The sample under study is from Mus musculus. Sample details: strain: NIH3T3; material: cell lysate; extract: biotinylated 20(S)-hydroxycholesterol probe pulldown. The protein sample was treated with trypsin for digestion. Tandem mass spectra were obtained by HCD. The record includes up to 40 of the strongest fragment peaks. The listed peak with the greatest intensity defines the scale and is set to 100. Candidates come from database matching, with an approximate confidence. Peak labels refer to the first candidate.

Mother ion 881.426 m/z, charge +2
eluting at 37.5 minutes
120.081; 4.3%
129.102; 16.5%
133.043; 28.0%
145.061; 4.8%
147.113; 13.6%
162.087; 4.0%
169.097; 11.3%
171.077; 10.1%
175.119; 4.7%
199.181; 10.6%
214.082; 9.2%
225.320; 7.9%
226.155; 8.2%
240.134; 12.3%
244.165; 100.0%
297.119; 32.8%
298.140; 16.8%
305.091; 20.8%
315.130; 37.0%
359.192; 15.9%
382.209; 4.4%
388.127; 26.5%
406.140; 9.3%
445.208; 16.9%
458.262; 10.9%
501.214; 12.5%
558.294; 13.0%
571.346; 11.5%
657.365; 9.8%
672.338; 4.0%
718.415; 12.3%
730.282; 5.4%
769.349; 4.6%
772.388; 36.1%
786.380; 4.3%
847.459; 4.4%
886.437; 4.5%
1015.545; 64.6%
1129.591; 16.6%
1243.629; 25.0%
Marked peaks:
| m/z | ion |
|---|---|
| 120.08 | Imm-F |
| 129.10 | y(1)-18 |
| 133.04 | Imm-C(cam) |
| 145.06 | b(2) |
| 147.11 | y(1) |
| 169.10 | int PA |
| 226.16 | y(2)-18 |
| 244.17 | y(2) |
| 298.14 | int PAE |
| 305.09 | b(3) |
| 359.19 | y(3) |
| 388.13 | b(4)-18 |
| 406.14 | b(4) |
| 445.21 | int PAEF |
| 458.26 | y(4) |
| 501.21 | b(5)-18 |
| 558.29 | int PAEFI |
| 571.35 | y(5) |
| 657.37 | int PAEFIV |
| 718.42 | y(6) |
| 730.28 | b(7)-17 |
| 847.46 | y(7) |
| 1015.55 | y(9) |
| 1129.59 | y(10) |
| 1243.63 | y(11) |
Likeliest peptide: SGC[Carbamidomethyl]TINNPAEFIVDPK (prob. 0.99)
PTMs: carbamidomethylation on C3; Molecular formula: C76H120N20O26S; Bond coverage: 13 of 15; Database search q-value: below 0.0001; From protein: Filamin-B (Flnb, Q80X90); Taxon: Mus musculus; Order taken from the database: S1-G2, P8-A9